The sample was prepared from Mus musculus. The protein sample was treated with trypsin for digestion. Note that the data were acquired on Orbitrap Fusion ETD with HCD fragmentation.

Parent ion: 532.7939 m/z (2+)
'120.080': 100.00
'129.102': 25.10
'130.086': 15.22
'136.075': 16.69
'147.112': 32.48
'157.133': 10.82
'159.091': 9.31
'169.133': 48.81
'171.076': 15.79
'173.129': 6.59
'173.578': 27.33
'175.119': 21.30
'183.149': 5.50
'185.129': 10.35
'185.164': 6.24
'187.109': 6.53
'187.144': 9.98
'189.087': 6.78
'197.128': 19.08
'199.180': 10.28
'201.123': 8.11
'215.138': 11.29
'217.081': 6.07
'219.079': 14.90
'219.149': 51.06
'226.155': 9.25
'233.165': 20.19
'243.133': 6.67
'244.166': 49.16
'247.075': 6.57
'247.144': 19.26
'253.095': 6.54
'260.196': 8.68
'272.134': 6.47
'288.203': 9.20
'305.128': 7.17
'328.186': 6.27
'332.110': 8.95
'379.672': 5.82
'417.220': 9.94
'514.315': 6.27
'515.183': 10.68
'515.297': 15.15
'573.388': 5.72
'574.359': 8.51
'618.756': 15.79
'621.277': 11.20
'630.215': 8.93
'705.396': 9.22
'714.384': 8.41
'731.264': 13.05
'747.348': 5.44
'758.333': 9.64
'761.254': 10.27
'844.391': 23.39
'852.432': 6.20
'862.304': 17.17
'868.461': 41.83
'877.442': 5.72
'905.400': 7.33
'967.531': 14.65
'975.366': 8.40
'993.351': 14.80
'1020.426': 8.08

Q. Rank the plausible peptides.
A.
  PVYMNSLLK (99%)

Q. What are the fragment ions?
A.
| m/z | ion |
|---|---|
| 129.102 | y1-H2O |
| 130.086 | y1-NH3 |
| 136.075 | immonium Y |
| 147.112 | y1 |
| 169.133 | a2 |
| 197.128 | b2 |
| 260.196 | y2 |
| 574.359 | y5 |
| 705.396 | y6 |
| 868.461 | y7 |
| 967.531 | y8 |